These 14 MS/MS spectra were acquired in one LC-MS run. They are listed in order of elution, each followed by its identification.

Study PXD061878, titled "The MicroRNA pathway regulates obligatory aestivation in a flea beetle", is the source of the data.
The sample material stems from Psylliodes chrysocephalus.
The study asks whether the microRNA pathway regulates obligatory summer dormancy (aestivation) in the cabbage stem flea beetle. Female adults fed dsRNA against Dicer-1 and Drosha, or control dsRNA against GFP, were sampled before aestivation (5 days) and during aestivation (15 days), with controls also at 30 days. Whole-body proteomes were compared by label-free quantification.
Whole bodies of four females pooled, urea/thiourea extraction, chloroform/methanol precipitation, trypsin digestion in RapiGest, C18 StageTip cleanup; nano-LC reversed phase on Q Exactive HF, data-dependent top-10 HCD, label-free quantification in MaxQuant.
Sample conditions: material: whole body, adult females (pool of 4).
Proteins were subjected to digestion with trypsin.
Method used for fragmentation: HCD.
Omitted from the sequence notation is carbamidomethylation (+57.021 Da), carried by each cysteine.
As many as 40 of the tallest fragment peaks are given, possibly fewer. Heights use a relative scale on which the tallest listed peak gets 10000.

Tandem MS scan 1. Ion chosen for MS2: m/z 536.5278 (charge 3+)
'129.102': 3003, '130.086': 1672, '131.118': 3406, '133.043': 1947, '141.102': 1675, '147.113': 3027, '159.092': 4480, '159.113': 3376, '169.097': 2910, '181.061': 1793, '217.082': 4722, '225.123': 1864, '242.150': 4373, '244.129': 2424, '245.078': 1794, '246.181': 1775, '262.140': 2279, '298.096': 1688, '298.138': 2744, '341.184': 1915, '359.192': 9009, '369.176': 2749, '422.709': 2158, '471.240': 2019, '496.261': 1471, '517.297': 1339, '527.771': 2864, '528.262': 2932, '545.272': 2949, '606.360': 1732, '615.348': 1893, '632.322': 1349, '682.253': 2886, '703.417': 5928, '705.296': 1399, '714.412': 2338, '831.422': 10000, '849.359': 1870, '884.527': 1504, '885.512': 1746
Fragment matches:
129.10,y1-H2O
130.09,y1-NH3
133.04,imm C(cam)
147.11,y1
159.09,imm W
217.08,a2
244.13,y2-H2O
245.08,b2
262.14,y2
341.18,y3-H2O
359.19,y3
545.27,y4
682.25,y11++
705.30,y5
849.36,y7
Assignment: DECHGCSGCWPDK (near certain)

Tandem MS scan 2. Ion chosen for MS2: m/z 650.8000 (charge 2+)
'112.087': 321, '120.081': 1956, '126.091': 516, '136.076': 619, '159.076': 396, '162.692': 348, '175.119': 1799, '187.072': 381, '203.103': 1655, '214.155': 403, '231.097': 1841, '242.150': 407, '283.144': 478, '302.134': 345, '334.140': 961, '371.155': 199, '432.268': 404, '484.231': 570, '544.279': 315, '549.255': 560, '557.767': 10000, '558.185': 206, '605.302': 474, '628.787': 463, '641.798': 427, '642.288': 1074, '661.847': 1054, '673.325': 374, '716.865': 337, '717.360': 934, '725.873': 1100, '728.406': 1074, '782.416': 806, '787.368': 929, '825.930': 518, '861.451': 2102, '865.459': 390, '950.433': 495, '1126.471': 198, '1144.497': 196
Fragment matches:
112.09,imm R-NH3
120.08,imm F
136.08,imm Y
159.08,a2
175.12,y1
187.07,b2
203.10,ET-CO internal
231.10,ET internal
334.14,b3
432.27,y3
484.23,y7++
544.28,y4-NH3
549.26,y8-NH3++
557.77,y8++
641.80,p-H2O++
642.29,p-NH3++
673.33,y5-NH3
787.37,y6-NH3
950.43,y7-NH3
1126.47,b9
Assignment: ADFYNEETRR (very likely)

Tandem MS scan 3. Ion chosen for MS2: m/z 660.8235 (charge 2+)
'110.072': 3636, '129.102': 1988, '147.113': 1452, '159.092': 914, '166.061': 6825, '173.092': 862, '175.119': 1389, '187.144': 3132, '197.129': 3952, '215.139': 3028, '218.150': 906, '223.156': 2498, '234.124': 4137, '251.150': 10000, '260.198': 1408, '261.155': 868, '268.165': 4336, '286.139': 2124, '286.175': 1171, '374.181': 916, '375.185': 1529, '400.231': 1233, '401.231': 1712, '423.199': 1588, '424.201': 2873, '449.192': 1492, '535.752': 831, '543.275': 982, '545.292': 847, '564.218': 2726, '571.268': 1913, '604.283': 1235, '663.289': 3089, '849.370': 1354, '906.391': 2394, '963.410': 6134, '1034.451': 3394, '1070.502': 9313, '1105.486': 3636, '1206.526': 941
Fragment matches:
110.07,imm H
129.10,y1-H2O
147.11,y1
218.15,y2
223.16,a2
251.15,b2
535.75,y10++
604.28,y11++
1070.50,y10
Assignment: IHPTMGFTMSAK (very likely)

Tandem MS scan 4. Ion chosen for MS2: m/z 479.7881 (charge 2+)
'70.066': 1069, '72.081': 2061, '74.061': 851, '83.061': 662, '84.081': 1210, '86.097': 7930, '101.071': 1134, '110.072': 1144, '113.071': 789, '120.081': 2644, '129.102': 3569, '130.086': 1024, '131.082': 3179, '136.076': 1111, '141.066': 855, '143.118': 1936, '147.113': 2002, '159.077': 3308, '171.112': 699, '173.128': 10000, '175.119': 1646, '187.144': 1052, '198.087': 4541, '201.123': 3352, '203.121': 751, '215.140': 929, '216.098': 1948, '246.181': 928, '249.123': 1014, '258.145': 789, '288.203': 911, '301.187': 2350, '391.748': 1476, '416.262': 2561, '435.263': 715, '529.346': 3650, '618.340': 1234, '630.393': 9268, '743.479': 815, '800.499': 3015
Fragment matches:
74.06,imm T
86.10,imm L/I
101.07,imm Q
131.08,a2
141.07,b2-H2O
143.12,GL-CO internal
159.08,b2
171.11,GL internal
175.12,y1
187.14,LT-CO internal
198.09,b3-H2O
215.14,LT internal
216.10,b3
258.15,SGL internal
288.20,y2
391.75,y7-H2O++
416.26,y3
435.26,y8-H2O++
529.35,y4
630.39,y5
743.48,y6
800.50,y7
Assignment: ASGLTIQLR (near certain)

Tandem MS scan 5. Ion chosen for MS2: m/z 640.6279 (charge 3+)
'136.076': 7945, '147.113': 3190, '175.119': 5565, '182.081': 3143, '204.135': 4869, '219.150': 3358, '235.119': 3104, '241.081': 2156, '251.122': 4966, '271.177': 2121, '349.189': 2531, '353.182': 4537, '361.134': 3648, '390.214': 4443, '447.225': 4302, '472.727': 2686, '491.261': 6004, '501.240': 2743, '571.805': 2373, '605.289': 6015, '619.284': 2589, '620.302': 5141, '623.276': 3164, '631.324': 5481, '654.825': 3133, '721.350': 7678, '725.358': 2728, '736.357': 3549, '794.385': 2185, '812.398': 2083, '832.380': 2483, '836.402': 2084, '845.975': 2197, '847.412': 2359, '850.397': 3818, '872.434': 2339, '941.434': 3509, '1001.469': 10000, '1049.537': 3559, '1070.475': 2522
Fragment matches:
136.08,imm Y
147.11,y1
204.14,y2
390.21,y3
491.26,y4
620.30,y5
721.35,y6
725.36,b6
794.39,b7-H2O
812.40,b7
832.38,y7-H2O
850.40,y7
941.43,b8
1070.48,b9
Assignment: LPHVDYSEEETETWGK (near certain)

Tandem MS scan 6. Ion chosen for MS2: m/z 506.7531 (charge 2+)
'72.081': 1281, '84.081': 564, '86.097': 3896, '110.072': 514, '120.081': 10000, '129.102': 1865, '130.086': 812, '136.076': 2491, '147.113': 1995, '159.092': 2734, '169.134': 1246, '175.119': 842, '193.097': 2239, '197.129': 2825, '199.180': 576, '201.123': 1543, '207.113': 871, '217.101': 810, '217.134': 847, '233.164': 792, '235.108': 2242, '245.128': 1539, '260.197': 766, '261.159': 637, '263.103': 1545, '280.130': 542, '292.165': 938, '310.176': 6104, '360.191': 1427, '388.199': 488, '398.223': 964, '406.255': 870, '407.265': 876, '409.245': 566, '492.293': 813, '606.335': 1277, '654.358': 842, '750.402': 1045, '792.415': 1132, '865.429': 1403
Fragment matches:
72.08,imm V
84.08,imm K-NH3
86.10,imm L/I
120.08,imm F
129.10,y1-H2O
130.09,y1-NH3
147.11,y1
235.11,a2
260.20,y2
263.10,b2
407.27,y3
750.40,y6
865.43,y7
Assignment: FDEDVFLK (near certain)

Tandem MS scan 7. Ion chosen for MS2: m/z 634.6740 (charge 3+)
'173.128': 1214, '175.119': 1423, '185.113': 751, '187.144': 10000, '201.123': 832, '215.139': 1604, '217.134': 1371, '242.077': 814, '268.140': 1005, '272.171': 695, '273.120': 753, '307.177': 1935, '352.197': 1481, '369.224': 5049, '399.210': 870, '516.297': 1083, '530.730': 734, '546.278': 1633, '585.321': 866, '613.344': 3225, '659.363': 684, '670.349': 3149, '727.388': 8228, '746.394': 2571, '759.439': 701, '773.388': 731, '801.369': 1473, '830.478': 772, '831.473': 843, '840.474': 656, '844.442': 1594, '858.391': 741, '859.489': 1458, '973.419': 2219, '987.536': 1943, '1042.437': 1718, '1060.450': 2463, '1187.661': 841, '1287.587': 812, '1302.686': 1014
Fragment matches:
175.12,y1
187.14,a2
215.14,b2
273.12,GSQ internal
399.21,y3
546.28,y4
585.32,y10-H2O++
659.36,y5
746.39,y6
844.44,y15++
987.54,y8
1187.66,y10
1302.69,y11
Assignment: TIGSQLDSIQLSIFSHR (near certain)

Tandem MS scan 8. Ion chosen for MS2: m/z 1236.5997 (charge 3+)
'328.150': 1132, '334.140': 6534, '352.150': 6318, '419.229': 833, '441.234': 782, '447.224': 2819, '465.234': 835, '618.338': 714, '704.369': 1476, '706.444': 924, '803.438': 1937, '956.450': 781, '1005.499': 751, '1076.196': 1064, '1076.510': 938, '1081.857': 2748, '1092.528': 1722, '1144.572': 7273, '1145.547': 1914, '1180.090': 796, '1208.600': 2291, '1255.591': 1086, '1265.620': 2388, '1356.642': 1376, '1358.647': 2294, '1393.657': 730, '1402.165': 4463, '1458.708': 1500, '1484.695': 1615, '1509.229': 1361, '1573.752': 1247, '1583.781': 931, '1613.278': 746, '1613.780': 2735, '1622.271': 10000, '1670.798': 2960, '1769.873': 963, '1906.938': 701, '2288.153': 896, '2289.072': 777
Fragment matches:
328.15,PET internal
334.14,b3-H2O
352.15,b3
441.23,TLPE internal
447.22,b4-H2O
465.23,b4
618.34,PGNLHV internal
704.37,y8
803.44,y9
1005.50,y11
1092.53,y12
1144.57,y23++
1180.09,y24++
1208.60,y25++
1255.59,y13
1265.62,y26++
1356.64,y14
1358.65,y27++
1393.66,y28-NH3++
1402.17,y28++
1458.71,y29++
1484.70,y15
1509.23,y30++
1573.75,y31++
1583.78,y16
1613.28,y32-H2O++
1613.78,y32-NH3++
1622.27,y32++
1670.80,y17
1769.87,y18
1906.94,y19
2288.15,y23
Assignment: SYTLPETLSWNGAPGNLHVSVQTYSSDVGTGAATAR (near certain)

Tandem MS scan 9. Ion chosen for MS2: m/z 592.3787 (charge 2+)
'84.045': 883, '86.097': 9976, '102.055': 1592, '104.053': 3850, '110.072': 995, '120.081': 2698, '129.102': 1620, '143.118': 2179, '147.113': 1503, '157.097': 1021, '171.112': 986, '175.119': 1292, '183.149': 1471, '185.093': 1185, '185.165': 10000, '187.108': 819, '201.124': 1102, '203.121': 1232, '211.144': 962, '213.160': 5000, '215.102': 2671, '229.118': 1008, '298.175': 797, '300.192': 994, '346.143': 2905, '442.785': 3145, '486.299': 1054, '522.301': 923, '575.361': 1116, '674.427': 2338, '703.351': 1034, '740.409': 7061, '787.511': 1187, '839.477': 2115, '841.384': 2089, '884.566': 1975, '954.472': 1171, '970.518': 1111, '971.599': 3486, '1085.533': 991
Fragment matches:
86.10,imm L/I
104.05,imm M
129.10,y1-H2O
147.11,y1
157.10,SP-CO internal
183.15,PI-CO internal
185.09,SP internal
185.17,a2
201.12,IS internal
211.14,PI internal
213.16,b2
298.18,ISP internal
300.19,b3
442.79,y8++
486.30,y9++
575.36,y5
674.43,y6
787.51,y7
884.57,y8
971.60,y9
Assignment: VISPIVMLAIK (near certain)
Likely co-fragmented peptide: VDMVFASFIR [z=2] - y1 175.12, b2 215.10, b3 346.14, y4 522.30, y6 740.41, y7 839.48, y8 970.52

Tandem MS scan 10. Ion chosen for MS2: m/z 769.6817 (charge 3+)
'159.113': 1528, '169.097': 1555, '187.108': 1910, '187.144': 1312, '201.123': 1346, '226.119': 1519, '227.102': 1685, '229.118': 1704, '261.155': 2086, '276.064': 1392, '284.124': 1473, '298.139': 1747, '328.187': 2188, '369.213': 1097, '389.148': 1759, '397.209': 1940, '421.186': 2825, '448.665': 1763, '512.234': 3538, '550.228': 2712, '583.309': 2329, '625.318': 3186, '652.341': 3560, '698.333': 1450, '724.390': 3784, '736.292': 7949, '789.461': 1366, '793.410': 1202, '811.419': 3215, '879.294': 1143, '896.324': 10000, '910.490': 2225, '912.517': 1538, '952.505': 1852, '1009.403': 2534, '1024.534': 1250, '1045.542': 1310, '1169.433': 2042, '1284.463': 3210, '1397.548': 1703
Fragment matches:
159.11,a2
169.10,b2-H2O
187.11,b2
201.12,ID-CO internal
227.10,PE internal
229.12,ID internal
261.16,y2
276.06,DC internal
284.12,PEG internal
328.19,DIV internal
389.15,LDC internal
397.21,PEGI internal
421.19,y3
448.67,y7++
512.23,PEGID internal
550.23,y4
583.31,b6
625.32,PEGIDI internal
698.33,b7
736.29,y6
793.41,b8-H2O
811.42,b8
879.29,y7-NH3
896.32,y7
910.49,b9
1009.40,y8
1169.43,y9
1284.46,y10
1397.55,y11
Assignment: VSPEGIDIVLDCLCGEECNK (near certain)

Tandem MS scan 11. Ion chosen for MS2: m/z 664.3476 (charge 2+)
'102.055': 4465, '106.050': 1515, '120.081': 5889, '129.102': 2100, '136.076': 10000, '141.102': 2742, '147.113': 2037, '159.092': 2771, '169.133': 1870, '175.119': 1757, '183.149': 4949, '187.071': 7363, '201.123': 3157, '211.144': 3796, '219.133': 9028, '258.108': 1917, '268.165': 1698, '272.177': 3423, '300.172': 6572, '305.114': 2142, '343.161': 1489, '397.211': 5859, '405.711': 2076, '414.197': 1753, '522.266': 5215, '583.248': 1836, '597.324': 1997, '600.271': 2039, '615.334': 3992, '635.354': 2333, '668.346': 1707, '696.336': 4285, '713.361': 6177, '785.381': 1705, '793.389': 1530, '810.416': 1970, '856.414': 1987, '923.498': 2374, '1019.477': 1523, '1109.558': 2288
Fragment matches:
102.06,imm E
106.05,y1
159.09,imm W
201.12,y2-H2O
219.13,y2
268.17,PIG internal
272.18,a2
300.17,b2
343.16,LDN internal
397.21,PIGE internal
414.20,LDNA internal
597.32,y6-H2O
615.33,y6
696.34,b6-NH3
713.36,b6
793.39,b7-NH3
810.42,b7
923.50,b8
1109.56,b10
Assignment: LWLDNAPIGELS (near certain)

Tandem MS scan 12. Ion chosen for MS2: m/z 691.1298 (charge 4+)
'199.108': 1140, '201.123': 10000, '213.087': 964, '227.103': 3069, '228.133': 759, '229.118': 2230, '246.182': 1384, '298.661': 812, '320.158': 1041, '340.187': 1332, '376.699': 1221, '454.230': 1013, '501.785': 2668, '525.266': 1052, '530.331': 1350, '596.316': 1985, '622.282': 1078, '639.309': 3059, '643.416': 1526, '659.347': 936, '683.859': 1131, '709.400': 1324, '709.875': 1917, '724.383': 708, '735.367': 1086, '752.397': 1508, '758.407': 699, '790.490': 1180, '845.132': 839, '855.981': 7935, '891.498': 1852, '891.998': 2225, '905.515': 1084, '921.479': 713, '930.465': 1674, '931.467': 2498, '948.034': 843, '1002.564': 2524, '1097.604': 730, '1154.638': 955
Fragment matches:
199.11,PE-CO internal
201.12,a2
213.09,PD internal
227.10,PE internal
228.13,IN internal
229.12,b2
246.18,y2
340.19,IPE internal
454.23,PEIN internal
501.79,y9++
525.27,PEINA internal
530.33,y5
596.32,PIRND internal
639.31,PEINAN internal
643.42,y6
709.40,b13++
735.37,b7-H2O
790.49,y7
845.13,y23+++
855.98,y15++
891.50,y16++
892.00,y16++ M+1
905.52,y8
948.03,y17++
1002.56,y9
1097.60,y20++
Assignment: DIPEINANLAPIRNDLPDFINAVVK (near certain)

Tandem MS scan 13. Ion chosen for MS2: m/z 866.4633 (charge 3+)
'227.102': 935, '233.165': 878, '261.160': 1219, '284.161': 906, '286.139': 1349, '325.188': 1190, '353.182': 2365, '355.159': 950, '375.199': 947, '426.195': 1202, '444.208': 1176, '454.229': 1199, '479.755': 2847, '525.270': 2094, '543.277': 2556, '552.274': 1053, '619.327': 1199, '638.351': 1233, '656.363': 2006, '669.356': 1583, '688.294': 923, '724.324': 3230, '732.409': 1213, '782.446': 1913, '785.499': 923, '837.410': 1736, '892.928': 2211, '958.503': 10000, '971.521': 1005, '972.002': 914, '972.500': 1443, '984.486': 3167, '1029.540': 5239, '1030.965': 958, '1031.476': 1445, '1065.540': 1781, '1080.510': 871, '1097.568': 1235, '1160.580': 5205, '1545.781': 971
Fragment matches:
227.10,PE internal
284.16,PVS internal
286.14,b3
375.20,y3
426.20,b5-H2O
444.21,b5
479.76,y8++
525.27,b6-H2O
543.28,b6
619.33,y5
638.35,b7-H2O
656.36,b7
732.41,y6
958.50,y8
971.52,y18++
1029.54,y9
1160.58,y10
1545.78,y14
Assignment: VADASVIPVSITGNLMAPEIMIAER (very likely)

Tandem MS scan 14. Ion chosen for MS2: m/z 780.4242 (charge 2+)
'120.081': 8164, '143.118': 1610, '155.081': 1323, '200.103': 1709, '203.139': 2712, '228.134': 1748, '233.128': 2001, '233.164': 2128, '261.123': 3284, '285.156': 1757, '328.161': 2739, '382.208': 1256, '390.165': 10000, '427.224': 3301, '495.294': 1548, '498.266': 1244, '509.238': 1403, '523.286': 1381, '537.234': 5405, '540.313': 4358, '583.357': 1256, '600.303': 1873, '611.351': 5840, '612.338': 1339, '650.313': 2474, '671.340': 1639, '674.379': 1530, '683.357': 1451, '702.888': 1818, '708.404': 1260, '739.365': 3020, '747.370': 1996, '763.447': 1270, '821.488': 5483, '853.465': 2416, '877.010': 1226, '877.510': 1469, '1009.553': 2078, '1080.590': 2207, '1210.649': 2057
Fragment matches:
120.08,imm F
200.10,b3
203.14,y2
228.13,QV internal
233.13,PY-CO internal
261.12,PY internal
328.16,b4
390.17,PYE internal
523.29,b6-NH3
537.23,PYEF internal
540.31,b6
583.36,a7
600.30,PIPYE internal
611.35,b7
708.40,b8
739.37,y6
747.37,PIPYEF internal
821.49,b9
1210.65,b12
Assignment: AGAQVLAPIPYEFIA (near certain)